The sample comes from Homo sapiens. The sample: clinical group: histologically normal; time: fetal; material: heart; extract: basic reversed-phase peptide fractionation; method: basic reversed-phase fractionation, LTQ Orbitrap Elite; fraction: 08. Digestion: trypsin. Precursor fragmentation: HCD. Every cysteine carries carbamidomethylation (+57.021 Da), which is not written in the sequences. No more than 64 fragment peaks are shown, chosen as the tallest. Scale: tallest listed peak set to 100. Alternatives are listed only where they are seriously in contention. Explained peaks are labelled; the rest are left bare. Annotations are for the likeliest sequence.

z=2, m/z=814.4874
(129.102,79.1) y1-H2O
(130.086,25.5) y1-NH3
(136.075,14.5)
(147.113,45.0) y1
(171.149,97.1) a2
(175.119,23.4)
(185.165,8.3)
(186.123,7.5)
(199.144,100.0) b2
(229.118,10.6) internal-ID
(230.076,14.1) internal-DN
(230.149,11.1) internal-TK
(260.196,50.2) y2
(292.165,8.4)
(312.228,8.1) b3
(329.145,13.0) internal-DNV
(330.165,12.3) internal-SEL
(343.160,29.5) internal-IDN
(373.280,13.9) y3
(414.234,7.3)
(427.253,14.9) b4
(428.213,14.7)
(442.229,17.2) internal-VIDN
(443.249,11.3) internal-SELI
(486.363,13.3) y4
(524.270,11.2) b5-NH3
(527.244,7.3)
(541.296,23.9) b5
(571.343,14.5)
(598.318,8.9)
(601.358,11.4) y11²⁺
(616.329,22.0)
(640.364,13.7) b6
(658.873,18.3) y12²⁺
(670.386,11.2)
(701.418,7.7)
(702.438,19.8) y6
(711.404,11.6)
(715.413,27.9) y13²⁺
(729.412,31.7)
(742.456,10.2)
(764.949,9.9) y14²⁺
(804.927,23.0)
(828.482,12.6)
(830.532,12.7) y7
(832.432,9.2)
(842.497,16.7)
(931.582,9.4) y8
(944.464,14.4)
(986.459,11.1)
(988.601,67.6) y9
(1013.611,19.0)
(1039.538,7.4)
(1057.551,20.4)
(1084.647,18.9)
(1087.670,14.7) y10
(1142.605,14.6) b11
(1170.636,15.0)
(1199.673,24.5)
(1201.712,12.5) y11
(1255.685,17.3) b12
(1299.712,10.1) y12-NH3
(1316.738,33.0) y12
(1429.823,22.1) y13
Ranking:
1. VVIDNVGTKSELIIK [near certain]
Calculated mass: 1626.9556 Da
Precursor mass error: +2.8 ppm
Explained intensity: 70%
Backbone bonds with an ion: 13 of 14
From protein: Titin (TTN, Q8WZ42)
Measured neutral mass: 1626.960 Da
Residues the ladder does not order: S10-E11